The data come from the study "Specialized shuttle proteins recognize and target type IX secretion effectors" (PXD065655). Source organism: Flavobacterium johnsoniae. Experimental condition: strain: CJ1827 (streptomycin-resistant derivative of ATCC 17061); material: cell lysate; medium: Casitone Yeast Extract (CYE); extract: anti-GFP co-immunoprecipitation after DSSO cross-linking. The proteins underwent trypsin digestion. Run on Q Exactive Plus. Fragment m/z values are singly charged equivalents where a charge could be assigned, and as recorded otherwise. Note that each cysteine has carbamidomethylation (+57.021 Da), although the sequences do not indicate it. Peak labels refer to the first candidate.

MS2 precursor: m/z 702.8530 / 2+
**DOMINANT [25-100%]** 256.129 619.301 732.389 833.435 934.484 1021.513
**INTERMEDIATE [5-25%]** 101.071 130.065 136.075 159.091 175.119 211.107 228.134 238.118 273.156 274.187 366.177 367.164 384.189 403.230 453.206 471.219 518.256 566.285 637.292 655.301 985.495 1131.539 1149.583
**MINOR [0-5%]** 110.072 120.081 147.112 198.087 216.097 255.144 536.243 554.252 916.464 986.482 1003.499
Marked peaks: 175.119 -> y1 | 274.187 -> y2 | 403.230 -> y3 | 518.256 -> y4 | 619.301 -> y5 | 732.389 -> y6 | 833.435 -> y7 | 934.484 -> y8 | 1021.513 -> y9 | 1149.583 -> y10 | 256.129 -> b2 | 384.189 -> b3 | 471.219 -> b4 | 916.464 -> y8-H2O | 1003.499 -> y9-H2O | 566.285 -> y10-H2O²⁺ | 238.118 -> b2-H2O | 366.177 -> b3-H2O | 367.164 -> b3-NH3 | 453.206 -> b4-H2O | 554.252 -> b5-H2O | 655.301 -> b6-H2O | 228.134 -> a2 | 198.087 -> int. QS-H2O | 216.097 -> int. QS | 101.071 -> imm. Q
Putative IDs:
  (+27.99)-NLQSTTITDEVR | 75%
Measured neutral mass: 1403.691 Da